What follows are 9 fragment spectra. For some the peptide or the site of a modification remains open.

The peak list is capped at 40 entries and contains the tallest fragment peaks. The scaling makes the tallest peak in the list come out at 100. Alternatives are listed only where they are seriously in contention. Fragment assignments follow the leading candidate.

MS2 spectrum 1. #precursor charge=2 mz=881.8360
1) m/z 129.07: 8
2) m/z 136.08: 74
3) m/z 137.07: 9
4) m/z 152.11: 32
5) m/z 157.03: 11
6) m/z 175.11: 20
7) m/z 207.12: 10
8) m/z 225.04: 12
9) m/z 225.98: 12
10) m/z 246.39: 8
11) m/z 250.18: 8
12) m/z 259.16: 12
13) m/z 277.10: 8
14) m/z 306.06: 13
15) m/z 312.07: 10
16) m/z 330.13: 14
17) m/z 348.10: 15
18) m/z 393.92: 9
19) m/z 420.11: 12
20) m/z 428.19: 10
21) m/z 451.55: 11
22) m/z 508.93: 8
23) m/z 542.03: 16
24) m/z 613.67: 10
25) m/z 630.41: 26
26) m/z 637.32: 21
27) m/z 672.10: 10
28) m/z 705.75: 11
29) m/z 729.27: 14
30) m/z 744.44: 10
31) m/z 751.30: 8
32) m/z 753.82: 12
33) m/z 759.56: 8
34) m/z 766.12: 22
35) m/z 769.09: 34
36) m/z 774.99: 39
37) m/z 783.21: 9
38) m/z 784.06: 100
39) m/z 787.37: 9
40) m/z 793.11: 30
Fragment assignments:
ion	m/z
y1+	175.11
y2+	246.39
y6+	630.41
y7++	393.92
y9++	508.93
b2+	225.04
y1-H2O+	157.03
y4-H2O+	428.19
b2-H2O+	207.12
b6-H2O+	729.27
ID: HSS[Phospho]GS[Phospho]MDDRPSISAR (65%); else HS[Phospho]SGS[Phospho]MDDRPSISAR (10%); else HS[Phospho]S[Phospho]GSMDDRPSISAR (5%); else HSS[Phospho]GSMDDRPS[Phospho]ISAR (5%)
Localization is not certain.
Neutral mass: 1761.657 Da

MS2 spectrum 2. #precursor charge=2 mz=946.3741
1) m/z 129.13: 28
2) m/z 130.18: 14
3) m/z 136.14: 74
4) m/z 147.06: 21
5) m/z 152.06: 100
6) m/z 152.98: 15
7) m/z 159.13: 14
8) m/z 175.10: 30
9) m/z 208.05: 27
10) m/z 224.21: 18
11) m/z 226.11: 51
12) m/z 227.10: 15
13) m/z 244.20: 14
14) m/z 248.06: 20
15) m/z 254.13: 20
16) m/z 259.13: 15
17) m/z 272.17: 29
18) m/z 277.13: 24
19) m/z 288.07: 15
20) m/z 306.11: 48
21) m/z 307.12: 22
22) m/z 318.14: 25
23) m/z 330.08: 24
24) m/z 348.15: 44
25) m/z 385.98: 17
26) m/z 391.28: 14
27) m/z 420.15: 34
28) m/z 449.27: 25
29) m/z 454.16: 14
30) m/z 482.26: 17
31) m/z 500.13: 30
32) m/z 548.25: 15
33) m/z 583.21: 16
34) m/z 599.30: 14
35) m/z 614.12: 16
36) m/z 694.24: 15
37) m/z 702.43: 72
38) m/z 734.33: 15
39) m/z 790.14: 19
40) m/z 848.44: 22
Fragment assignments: -
ID: unknown
Neutral mass: 1890.734 Da

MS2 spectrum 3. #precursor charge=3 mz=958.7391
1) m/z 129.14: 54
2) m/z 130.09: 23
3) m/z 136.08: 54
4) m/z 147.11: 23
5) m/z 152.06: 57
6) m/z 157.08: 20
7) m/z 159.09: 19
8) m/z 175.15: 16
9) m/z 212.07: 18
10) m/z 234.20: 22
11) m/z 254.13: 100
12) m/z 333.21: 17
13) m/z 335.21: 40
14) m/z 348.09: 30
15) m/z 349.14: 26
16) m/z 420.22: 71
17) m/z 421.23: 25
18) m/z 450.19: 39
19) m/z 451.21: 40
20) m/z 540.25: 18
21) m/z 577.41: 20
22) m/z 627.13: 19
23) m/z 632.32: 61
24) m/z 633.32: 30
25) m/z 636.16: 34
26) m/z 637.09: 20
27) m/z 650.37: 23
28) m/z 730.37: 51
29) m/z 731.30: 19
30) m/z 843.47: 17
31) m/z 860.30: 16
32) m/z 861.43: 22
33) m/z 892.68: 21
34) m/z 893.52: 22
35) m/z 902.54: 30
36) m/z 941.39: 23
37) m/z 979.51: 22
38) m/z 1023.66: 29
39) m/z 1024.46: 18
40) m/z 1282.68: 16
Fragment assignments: -
ID: none found
Neutral mass: 2873.195 Da

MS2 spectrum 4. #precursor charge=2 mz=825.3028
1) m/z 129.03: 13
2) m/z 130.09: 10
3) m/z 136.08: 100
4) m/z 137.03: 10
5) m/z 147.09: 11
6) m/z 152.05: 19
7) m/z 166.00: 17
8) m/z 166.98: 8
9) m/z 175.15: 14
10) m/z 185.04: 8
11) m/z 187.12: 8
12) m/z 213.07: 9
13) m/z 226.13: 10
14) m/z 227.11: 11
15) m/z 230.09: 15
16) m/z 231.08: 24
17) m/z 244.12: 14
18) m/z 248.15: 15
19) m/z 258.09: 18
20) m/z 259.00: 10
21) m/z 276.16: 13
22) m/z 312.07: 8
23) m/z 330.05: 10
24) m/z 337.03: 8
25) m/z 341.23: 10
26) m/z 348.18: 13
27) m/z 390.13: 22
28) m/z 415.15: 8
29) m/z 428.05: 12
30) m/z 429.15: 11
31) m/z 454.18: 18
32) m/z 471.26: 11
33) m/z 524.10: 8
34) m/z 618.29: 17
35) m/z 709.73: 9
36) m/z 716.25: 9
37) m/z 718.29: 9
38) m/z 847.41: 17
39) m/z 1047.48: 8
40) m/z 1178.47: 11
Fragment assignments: -
ID: not identified
Neutral mass: 1648.591 Da

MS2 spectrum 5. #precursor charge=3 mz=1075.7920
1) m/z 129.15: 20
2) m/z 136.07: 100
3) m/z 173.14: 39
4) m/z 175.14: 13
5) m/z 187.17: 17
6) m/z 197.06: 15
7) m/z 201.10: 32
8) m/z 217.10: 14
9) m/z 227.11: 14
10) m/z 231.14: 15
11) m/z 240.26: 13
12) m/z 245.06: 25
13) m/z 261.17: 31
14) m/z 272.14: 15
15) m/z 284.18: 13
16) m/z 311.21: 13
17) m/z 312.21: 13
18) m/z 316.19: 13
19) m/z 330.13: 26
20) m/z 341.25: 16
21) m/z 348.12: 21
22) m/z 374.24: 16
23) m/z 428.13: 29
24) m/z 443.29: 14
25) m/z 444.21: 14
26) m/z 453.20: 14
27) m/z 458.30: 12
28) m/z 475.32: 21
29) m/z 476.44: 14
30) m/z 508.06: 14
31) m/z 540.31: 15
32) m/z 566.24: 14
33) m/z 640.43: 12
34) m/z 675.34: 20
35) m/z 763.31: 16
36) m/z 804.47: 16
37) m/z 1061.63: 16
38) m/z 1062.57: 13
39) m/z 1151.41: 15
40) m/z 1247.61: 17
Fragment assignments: -
ID: no peptide assigned
Neutral mass: 3224.354 Da

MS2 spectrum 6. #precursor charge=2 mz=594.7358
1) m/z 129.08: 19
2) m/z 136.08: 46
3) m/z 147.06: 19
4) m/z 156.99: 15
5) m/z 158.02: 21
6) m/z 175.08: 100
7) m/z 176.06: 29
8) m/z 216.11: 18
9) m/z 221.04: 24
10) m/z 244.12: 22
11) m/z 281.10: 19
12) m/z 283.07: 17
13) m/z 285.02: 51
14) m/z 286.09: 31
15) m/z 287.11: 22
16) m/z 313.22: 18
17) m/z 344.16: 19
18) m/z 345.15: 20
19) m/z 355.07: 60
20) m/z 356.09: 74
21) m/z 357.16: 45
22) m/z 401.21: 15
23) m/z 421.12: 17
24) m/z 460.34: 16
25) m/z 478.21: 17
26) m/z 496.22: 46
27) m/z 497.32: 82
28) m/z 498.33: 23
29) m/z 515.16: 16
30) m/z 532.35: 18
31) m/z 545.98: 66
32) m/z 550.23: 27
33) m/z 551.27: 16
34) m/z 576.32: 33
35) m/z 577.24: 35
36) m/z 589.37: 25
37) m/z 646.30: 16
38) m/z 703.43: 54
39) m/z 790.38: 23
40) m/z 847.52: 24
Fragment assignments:
ion	m/z
y1+	175.08
y6+	532.35
y7+	589.37
y8+	646.30
y9+	703.43
y10+	790.38
y11+	847.52
b2-H3PO4+	156.99
b3-H3PO4+	244.12
a6+ or y6-NH3+	515.16
p-H3PO4++	545.98
ID: SS[Phospho]SGSGGGGATGAR (55%); else S[Phospho]SSGSGGGGATGAR (35%); else SSS[Phospho]GSGGGGATGAR (10%)
Localization is not certain.
Neutral mass: 1187.457 Da

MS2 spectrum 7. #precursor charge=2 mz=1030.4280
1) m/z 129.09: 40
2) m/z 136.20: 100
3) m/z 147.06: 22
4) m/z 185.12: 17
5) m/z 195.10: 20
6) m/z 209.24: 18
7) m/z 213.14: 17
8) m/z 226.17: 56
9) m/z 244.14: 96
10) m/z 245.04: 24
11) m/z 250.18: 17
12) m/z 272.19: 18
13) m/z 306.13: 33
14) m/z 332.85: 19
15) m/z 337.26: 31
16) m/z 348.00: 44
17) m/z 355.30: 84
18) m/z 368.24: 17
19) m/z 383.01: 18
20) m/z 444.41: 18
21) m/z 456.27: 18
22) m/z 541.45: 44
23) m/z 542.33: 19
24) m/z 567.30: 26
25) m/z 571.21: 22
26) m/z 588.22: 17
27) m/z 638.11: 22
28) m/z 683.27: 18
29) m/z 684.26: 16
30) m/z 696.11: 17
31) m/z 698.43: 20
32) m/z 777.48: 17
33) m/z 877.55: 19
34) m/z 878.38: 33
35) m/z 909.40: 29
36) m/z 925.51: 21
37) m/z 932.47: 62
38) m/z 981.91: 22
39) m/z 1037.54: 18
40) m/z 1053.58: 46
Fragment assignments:
ion	m/z
y1+	147.06
y2+	244.14
y4+	444.41
y5+	541.45
b2+	226.17
b3+	355.30
b5+	567.30
b9+	925.51
b10+	1053.58
y1-H2O+	129.09
y9-H3PO4+	909.40
y10-H3PO4+	1037.54
y14-H3PO4++	698.43
b2-NH3+	209.24
b3-H2O+	337.26
p-H3PO4++	981.91
y5+ isotope	542.33
ID: KPEPDGGEDQPSDS[Phospho]PAEPK (75%); else KPEPDGGEDQPS[Phospho]DSPAEPK (20%)
Localization is not certain.
Neutral mass: 2058.841 Da

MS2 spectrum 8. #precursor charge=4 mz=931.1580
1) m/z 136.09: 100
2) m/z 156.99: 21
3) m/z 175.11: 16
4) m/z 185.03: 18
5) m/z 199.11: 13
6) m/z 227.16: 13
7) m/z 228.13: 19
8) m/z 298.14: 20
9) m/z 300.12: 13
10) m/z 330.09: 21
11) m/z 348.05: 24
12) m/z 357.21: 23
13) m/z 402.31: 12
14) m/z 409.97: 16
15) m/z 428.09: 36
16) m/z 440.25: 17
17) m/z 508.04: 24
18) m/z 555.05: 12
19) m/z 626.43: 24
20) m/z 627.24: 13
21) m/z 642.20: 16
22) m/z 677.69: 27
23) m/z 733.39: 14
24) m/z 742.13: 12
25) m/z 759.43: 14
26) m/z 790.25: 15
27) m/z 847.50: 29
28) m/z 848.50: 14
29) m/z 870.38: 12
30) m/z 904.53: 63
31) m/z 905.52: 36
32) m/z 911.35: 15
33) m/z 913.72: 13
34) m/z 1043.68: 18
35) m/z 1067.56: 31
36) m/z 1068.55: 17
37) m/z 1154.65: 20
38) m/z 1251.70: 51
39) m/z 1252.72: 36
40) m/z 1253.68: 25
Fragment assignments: -
ID: none found
Neutral mass: 3720.603 Da

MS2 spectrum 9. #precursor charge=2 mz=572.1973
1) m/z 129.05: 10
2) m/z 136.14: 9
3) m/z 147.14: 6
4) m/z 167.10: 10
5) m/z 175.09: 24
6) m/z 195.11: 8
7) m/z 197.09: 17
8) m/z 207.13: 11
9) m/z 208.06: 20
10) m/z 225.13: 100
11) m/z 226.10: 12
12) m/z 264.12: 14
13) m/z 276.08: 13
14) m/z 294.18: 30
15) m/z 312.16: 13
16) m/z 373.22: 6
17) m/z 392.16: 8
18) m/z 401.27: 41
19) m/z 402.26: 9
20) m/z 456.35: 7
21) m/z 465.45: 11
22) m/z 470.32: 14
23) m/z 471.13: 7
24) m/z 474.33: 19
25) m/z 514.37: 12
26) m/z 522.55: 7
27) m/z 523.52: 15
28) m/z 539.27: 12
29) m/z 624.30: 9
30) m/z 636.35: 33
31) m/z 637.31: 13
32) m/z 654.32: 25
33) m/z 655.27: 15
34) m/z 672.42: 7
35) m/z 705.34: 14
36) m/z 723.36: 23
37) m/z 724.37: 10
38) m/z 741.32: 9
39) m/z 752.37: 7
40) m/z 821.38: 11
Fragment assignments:
ion	m/z
y1+	175.09
y3+	401.27
y6+	752.37
b2+	225.13
b3+	392.16
y4-H3PO4+	470.32
y6-H3PO4+	654.32
y7-H3PO4+	821.38
b2-H2O+	207.13
b3-H3PO4+	294.18
a2+	197.09
p-H3PO4++	523.52
y3+ isotope	402.26
ID: SHS[Phospho]PSS[Phospho]PER (90%); else SHS[Phospho]PS[Phospho]SPER (5%)
Localization is not certain.
Neutral mass: 1142.380 Da

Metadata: Sample: Mus musculus. Tandem mass spectra were obtained on Orbitrap Fusion Lumos. Low-resolution MS/MS; allow 0.5 m/z on fragment masses.